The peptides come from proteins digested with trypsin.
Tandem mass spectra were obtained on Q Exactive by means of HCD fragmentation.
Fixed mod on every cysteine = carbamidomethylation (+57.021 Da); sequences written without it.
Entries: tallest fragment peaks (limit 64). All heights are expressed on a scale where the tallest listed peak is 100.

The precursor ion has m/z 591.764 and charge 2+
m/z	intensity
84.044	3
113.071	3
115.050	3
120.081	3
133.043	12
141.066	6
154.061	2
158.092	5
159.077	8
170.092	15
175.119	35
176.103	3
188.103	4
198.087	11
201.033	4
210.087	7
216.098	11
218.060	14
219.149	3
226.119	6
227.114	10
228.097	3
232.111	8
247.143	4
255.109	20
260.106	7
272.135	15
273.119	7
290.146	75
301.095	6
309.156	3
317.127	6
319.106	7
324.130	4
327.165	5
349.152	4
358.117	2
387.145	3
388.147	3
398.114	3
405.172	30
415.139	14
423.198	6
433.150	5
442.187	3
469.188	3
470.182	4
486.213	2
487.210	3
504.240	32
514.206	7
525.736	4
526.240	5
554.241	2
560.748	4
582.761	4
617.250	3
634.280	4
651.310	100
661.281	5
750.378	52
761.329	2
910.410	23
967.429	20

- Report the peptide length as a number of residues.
  A total of 11 residues.

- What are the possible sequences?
  GGTGCVFVDDR, 99%

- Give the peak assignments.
  651.310  y5+
290.146  y2+
750.378  y6+
175.119  y1+
504.240  y4+
405.172  y3+
910.410  y7+
255.109  b4-H2O+
967.429  y8+
272.135  y2-H2O+
218.060  int GC
415.139  b5-H2O+
133.043  imm(C(cam))
198.087  b3-H2O+
216.098  b3+
159.077  int GT
232.111  int CV-CO
273.119  b4+
319.106  int TGC
514.206  b6-H2O+
260.106  int CV
141.066  int GT-H2O
301.095  int TGC-H2O
317.127  int GCV
158.092  y1-NH3+
433.150  b5+
526.240  y9-H2O++ M+1
661.281  b7-H2O+
188.103  a3+
634.280  y5-NH3+
582.761  prec-H2O++
247.143  int VF
525.736  y9-H2O++
120.081  imm(F)
388.147  y3-NH3+
219.149  int VF-CO
115.050  b2+
487.210  y4-NH3+

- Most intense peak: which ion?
  The peak at m/z 651.310 belongs to y5+, i.e. the last 5 residues (FVDDR), charge 1+.

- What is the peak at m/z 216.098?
  Ion b3+ is the peak at m/z 216.098: the first 3 residues (GGT), charge 1+.